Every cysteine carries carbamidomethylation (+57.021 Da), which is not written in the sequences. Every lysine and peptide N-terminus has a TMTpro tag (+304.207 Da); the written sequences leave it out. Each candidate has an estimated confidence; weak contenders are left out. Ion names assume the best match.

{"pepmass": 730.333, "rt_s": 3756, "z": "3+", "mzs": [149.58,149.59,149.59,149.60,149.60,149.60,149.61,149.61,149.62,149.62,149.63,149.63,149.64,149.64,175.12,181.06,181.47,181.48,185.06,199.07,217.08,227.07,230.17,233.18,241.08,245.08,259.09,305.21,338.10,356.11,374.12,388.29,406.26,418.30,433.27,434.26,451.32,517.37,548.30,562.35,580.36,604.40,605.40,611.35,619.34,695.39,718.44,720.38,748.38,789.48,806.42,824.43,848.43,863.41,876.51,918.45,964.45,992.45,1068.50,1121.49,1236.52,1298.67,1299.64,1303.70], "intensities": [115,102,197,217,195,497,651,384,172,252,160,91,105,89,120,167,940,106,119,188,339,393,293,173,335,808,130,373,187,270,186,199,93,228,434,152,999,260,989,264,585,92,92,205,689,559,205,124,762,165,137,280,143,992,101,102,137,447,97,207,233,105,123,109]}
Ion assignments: 451.32 = y1, 580.36 = y2, 695.39 = y3, 824.43 = y4, 1068.50 = y6, 433.27 = b1, 548.30 = b2, 619.34 = b3, 748.38 = b4, 863.41 = b5, 992.45 = b6, 1121.49 = b7, 1236.52 = b8, 562.35 = y2-H2O, 806.42 = y4-H2O, 720.38 = a4, 964.45 = a6, 217.08 = internal-ED-CO, 227.07 = internal-ED-H2O, 241.08 = internal-EE-H2O, 245.08 = internal-ED, 259.09 = internal-EE, 356.11 = internal-EDE-H2O, 374.12 = internal-EDE, 305.21 = tag ion
Best match: QDAEDEEDEEDEK
Match confidence: confident
Modifications: only the fixed ones
Monoisotopic mass: 2187.9788 Da
Bonds covered: 12 of 12
Protein's organism: Mus musculus
Observed mass: 2187.977 Da

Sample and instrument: The study covers Homo sapiens and Mus musculus. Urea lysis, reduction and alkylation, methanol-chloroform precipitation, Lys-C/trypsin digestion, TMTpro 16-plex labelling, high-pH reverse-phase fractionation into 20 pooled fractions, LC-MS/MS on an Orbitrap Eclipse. Digested with trypsin. Instrument = Orbitrap Eclipse; fragmentation = HCD.